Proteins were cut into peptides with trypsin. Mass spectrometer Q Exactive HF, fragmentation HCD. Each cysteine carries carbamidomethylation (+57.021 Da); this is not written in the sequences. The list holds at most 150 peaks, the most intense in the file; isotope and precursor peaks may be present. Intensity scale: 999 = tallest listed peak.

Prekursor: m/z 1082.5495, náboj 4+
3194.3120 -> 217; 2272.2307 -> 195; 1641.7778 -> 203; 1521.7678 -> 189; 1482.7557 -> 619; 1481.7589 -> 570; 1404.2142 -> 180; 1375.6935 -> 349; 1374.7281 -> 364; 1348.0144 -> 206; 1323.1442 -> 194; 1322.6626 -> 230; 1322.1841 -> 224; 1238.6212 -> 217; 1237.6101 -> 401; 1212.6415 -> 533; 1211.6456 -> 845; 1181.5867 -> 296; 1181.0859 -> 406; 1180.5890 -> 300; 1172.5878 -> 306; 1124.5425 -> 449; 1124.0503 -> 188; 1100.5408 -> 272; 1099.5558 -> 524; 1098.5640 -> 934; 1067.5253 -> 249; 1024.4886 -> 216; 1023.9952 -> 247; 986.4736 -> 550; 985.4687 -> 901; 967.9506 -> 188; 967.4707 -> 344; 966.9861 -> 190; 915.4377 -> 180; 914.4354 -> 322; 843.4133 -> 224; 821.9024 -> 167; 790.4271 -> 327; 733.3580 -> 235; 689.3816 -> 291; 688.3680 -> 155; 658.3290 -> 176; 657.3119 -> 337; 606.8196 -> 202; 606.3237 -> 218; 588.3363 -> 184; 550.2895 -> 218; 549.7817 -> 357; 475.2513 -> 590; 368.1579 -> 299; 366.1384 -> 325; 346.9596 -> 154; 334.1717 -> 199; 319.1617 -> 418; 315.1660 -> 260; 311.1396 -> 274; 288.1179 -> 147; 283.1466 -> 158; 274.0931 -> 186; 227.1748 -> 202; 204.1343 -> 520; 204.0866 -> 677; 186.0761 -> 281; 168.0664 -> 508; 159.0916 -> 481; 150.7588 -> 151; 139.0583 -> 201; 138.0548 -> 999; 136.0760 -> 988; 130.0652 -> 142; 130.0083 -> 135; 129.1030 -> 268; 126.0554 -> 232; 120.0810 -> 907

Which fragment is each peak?
204.1343,y2
319.1617,y3
475.2513,y5
588.3363,y6
689.3816,y7
790.4271,y8
1481.7589,y14
1641.7778,y15
1124.0503,y20(2+)
1180.5890,y21(2+)
1322.1841,y24(2+)
657.3119,b5
843.4133,b6
914.4354,b7
985.4687,b8
1098.5640,b9
549.7817,b9(2+)
1211.6456,b10
606.3237,b10(2+)
1374.7281,b11
1521.7678,b12
129.1030,y1-H2O
967.4707,b8-H2O
227.1748,LL internal
283.1466,YF-CO internal
311.1396,YF internal
315.1660,LNS internal
368.1579,FYG internal
120.0810,imm. F
136.0760,imm. Y
159.0916,imm. W
606.8196,b10(2+) 13C
915.4377,b7 13C
986.4736,b8 13C
1124.5425,y20(2+) 13C
1181.0859,y21(2+) 13C
1181.5867,y21(2+) 13C2
1212.6415,b10 13C
1482.7557,y14 13C

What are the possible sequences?
1) MFHQIWAALLYFYGIILNSIYQCPEHSQLTTLGVDGK (confidence 99%)

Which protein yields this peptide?
Apolipoprotein M (APOM, O95445), residues 1 to 37.

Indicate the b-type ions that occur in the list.
b5, b6, b7, b8, b9, b10, b11 and b12.

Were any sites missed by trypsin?
There are none.

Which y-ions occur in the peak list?
y2, y3, y5, y6, y7, y8, y14, y15, y20, y21 and y24.